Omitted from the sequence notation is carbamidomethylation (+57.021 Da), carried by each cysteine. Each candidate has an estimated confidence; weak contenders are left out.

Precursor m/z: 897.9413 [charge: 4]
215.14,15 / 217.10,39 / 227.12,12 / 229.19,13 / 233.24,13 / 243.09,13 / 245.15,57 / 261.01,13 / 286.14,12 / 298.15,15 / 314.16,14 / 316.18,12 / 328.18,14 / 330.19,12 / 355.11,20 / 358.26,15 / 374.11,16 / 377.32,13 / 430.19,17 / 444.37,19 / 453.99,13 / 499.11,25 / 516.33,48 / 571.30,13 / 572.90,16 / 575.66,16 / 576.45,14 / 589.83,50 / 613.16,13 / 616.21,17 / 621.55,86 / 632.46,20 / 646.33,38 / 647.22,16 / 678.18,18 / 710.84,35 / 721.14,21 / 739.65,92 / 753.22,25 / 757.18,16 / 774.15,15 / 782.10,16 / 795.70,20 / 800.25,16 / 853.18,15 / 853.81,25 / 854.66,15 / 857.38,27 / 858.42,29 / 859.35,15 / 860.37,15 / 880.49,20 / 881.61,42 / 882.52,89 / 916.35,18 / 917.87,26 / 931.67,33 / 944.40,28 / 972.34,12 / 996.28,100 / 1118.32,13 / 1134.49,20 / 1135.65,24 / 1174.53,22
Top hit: RSWWHYDFLEGLDGVEPFIPAEGIQFHNTK 99%
Elemental formula: C169H234N42O46 | Calculated monoisotopic mass: 3587.7262 Da | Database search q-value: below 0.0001 | Protein match: Uncharacterized protein YxjH (yxjH, P42319) | Species: Bacillus subtilis | Precursor neutral mass: 3587.736 Da
Labelled peaks:
227.12,b2-NH3
377.32,b5++
430.19,b3
444.37,y7++
499.11,y4
516.33,b7++
572.90,y10++
589.83,b8++
616.21,b4
621.55,b15+++ or y11++
646.33,y5
647.22,y5 isotope
710.84,b10++
753.22,b5
757.18,y6-NH3
774.15,y6
795.70,b12++
881.61,b14++
916.35,b6
931.67,b15++
944.40,y8
996.28,b16++
1118.32,b18++
1174.53,b19++

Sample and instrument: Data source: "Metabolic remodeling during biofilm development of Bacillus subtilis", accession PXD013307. The sample analysed here came from Bacillus subtilis subsp. subtilis NCIB 3610 = ATCC 6051 = DSM 10. Conditions of this sample: strain: NCIB 3610; material: pellicle biofilm cells; time: 28 h. Digestion of the proteins employed trypsin. Fragmentation = HCD. Expect fragment mass errors of up to 0.5 m/z.